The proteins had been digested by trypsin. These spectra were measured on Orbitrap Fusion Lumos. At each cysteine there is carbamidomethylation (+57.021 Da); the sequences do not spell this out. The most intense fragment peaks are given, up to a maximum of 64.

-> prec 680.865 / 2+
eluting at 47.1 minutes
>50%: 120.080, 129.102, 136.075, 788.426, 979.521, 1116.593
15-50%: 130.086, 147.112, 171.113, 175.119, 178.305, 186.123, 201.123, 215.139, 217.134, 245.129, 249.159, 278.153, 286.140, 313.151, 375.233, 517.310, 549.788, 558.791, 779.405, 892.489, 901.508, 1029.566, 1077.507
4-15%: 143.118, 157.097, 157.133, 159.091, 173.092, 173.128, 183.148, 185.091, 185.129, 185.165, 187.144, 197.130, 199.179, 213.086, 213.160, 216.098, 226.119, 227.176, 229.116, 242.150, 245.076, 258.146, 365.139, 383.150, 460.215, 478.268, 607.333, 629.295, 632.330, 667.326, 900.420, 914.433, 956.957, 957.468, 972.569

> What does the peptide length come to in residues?
Its length is 13 residues.

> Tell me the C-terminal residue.
Arginine [R].

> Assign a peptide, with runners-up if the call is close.
FPSGAIGQIDLSR (confidence 99%)

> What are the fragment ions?
175.119	y(1)
375.233	y(3)
788.426	y(7)
901.508	y(8)
1029.566	y(10)
1116.593	y(11)
607.333	y(12)++
245.129	b(2)
460.215	b(5)
478.268	y(9)-NH3++
549.788	y(11)-H2O++
217.134	a(2)
216.098	SGA internal
242.150	GAI internal
313.151	PSGA internal
120.080	immonium F

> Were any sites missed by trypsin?
None were missed.